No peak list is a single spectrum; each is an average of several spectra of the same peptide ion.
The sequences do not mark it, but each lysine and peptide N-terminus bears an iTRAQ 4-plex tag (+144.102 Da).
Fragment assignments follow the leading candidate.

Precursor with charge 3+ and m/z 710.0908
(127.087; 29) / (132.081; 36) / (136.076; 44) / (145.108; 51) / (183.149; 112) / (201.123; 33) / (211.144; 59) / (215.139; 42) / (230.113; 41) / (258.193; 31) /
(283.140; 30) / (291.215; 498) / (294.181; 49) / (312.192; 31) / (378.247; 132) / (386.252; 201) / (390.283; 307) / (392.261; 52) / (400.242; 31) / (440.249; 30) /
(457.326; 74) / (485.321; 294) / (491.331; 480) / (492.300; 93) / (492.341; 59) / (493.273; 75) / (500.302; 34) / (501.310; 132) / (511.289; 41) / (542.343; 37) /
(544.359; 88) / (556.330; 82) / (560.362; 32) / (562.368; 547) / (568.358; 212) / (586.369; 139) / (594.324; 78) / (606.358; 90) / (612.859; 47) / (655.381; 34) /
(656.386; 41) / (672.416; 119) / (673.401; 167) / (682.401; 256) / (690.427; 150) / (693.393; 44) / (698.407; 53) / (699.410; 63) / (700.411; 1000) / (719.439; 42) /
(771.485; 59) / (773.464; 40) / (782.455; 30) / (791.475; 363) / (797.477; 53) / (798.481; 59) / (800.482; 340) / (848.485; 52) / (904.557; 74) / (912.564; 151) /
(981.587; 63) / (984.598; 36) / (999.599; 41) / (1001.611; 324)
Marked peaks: [(291.215, "y1 +K"), (390.283, "y2 +V"), (491.331, "y3 +T"), (562.368, "y4 +A"), (690.427, "y5 +Q"), (791.475, "y6 +T"), (904.557, "y7 +L"), (1001.611, "y8 +P"), (501.310, "y8(2+)"), (258.193, "b1 +L"), (386.252, "b2 +Q"), (485.321, "b3 +V"), (586.369, "b4 +T"), (700.411, "b5 +N"), (912.564, "b7 +VL"), (999.599, "b8 +S"), (544.359, "y4-18"), (672.416, "y5-18"), (673.401, "y5-17"), (773.464, "y6-18"), (492.300, "y8-18(2+)"), (556.330, "y9-18(2+)"), (656.386, "y11-18(2+)"), (568.358, "b4-18"), (682.401, "b5-18"), (782.455, "b6-17"), (981.587, "b8-18"), (457.326, "a3"), (183.149, "int. PL-28"), (201.123, "int. VT"), (211.144, "int. PL"), (215.139, "int. LT"), (230.113, "int. TQ"), (294.181, "int. PLT-18"), (312.192, "int. PLT"), (440.249, "int. QPLT"), (511.289, "int. PLTQA"), (145.108, "intact tag"), (492.341, "y3+i")]
First choice: LQVTNVLSQPLTQATVK
ID confidence: secure, 99%
Mods: only the fixed ones | Elemental formula: C89[13C]6H166N24[15N]2O28 | Theoretical neutral mass: 2127.2507 Da | Intensity explained: 81% | Residues whose order the peaks leave open: V6-L7

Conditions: Species: Plasmodium falciparum. Fragmentation = HCD.